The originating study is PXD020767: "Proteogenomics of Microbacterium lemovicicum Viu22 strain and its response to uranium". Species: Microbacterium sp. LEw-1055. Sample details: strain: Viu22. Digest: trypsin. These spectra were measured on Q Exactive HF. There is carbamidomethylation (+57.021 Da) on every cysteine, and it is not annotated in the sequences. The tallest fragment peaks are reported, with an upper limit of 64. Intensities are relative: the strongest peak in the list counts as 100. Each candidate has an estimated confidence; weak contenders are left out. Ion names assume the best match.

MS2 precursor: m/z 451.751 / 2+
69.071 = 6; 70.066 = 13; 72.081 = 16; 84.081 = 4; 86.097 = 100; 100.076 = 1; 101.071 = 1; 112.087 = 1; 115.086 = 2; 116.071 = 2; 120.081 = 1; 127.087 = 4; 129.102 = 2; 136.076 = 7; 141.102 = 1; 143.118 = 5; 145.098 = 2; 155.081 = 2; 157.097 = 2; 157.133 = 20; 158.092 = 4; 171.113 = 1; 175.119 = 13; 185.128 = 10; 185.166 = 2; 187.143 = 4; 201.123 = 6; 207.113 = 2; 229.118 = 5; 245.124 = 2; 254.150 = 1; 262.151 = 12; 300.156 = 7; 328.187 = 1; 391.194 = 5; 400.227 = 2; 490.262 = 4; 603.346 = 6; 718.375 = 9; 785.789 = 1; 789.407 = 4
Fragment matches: immonium V = 72.08, immonium L/I = 86.10, immonium R-NH3 = 112.09, a2 = 157.13, y1-NH3 = 158.09, y1 = 175.12, b2 = 185.13, int DI-CO = 201.12, int DI = 229.12, y2-NH3 = 245.12, y2 = 262.15, b3 = 300.16, int DIV = 328.19, y3 = 391.19, y4 = 490.26, y5 = 603.35, y6 = 718.38, y7 = 789.41
Peptide call: IADIVESR
Match confidence: 50%
Close rivals: IADLVESR [50%]
Measured neutral mass: 901.487 Da